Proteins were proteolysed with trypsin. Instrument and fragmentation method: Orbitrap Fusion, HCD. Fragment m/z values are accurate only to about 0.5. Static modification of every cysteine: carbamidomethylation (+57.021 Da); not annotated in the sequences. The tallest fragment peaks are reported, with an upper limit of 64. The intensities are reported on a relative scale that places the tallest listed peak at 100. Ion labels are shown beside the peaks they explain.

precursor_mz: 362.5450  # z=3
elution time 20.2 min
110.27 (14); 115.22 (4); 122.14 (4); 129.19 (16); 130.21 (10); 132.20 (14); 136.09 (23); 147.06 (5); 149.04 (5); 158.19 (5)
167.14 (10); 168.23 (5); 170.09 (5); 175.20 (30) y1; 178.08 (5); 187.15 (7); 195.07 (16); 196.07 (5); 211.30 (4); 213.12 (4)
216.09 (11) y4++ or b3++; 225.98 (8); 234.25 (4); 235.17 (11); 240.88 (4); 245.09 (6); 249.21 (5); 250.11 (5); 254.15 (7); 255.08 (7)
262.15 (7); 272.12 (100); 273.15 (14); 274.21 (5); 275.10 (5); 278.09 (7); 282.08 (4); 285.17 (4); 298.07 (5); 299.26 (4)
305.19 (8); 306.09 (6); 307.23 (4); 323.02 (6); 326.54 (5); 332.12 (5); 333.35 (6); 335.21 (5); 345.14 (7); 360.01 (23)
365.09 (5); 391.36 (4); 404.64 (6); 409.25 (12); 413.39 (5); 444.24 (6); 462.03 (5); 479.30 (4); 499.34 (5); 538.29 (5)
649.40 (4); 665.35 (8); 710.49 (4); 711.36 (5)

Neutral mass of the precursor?
1084.613 Da, from (m/z − 1.00728) × 3.

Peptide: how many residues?
Length: 9 residues.

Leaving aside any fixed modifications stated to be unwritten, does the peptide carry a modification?
Modifications to report: none.

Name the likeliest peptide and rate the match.
WSRIISAPR - probable

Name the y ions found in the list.
y1.

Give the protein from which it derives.
histidine kinase (TK0001_5479, A0A2N9AXI7), residues 386 to 394.

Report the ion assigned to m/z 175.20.
That peak, m/z 175.20, is y1: the last residue (R), charge 1+.